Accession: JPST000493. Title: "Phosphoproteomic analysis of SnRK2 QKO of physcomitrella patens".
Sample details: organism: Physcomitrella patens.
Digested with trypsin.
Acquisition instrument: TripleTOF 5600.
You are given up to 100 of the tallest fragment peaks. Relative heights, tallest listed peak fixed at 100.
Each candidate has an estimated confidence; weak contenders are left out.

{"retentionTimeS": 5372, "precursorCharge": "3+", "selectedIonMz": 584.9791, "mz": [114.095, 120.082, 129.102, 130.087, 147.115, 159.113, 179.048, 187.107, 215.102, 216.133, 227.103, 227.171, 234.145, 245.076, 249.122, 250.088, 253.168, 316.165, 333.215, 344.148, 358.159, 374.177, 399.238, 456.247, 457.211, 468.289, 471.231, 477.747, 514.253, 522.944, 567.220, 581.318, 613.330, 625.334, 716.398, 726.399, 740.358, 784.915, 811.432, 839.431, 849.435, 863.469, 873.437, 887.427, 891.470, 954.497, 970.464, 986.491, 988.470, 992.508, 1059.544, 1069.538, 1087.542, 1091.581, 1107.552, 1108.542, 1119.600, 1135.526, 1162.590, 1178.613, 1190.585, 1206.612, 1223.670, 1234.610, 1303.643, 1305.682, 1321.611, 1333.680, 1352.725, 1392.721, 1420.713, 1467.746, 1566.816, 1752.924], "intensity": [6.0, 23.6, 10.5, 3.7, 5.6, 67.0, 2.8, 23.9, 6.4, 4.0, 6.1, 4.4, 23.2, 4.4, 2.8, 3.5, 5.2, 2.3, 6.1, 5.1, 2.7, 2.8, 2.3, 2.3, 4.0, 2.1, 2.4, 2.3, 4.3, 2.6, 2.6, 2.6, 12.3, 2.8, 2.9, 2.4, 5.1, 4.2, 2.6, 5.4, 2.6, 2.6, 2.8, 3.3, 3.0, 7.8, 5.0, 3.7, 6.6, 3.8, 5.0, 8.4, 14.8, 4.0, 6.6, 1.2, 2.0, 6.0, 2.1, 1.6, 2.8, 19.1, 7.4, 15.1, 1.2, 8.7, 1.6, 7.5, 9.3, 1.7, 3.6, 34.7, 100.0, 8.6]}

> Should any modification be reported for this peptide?
Nope.

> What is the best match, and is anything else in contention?
- SVVDELRPEFTFVSK (confidence 0.99)

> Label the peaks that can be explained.
imm F 120.082; y1-H2O 129.102; y1-NH3 130.087; y1 147.115; a2 159.113; b2 187.107; int VD 215.102; y2-H2O 216.133; int PE 227.103; y2 234.145; int DE 245.076; int FT 249.122; y3 333.215; int VDE 344.148; int DEL 358.159; int ELR 399.238; y8++ 477.747; y13+++ 522.944; y5 581.318; y7-H2O 839.431; y8 954.497; y10 1223.670; y11 1352.725; a12 1392.721; b12 1420.713; y12 1467.746; y13 1566.816; prec 1752.924